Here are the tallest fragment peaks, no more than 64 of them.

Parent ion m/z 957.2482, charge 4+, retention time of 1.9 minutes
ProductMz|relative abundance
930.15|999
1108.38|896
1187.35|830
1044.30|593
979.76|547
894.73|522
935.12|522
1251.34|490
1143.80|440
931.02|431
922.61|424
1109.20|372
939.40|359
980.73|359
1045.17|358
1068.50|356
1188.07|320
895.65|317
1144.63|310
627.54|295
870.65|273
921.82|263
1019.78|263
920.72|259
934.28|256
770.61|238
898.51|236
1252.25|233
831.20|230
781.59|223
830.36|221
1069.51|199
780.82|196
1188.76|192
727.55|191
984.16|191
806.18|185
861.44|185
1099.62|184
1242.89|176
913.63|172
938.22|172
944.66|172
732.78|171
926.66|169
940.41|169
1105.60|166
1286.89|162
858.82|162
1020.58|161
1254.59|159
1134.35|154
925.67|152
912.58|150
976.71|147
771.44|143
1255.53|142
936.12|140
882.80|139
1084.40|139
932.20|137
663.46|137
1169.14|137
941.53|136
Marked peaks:
- y17^2, 894.73
- y18^2, 930.15
- y19^2, 979.76
- y20^2, 1044.30
- y21^2, 1108.38
- y22^2, 1143.80
- y23^2, 1187.35
- y24^2, 1251.34
- y25^2, 1286.89
- b8, 898.51
- b10, 1068.50
- b12, 1254.59
- b13^2, 663.46
- b14^2, 727.55
- b18^2, 935.12
- b23^2, 1169.14
- b17^2 or y8-NH3, 870.65
- b10 13C, 1069.51
- b12 13C, 1255.53
Putative peptide: VAALHDQYGIN(+0.98)AAQSAQEVAQVADIVFGAVKP(+15.99)GIMVK
Confidence: 0.50
Alternatives: VAALHDQYGIN(+0.98)AAQSAQEVAQVADIVFGAVKPGIM(+15.99)VK - 0.15; VAALHDQ(+0.98)YGINAAQSAQEVAQVADIVFGAVKPGIM(+15.99)VK - 0.10; anything else - 0.25

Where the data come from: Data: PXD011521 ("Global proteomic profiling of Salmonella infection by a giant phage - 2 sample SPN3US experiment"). enzyme=trypsin. Run on LTQ Orbitrap Velos. Fragment m/z values are accurate only to about 0.5.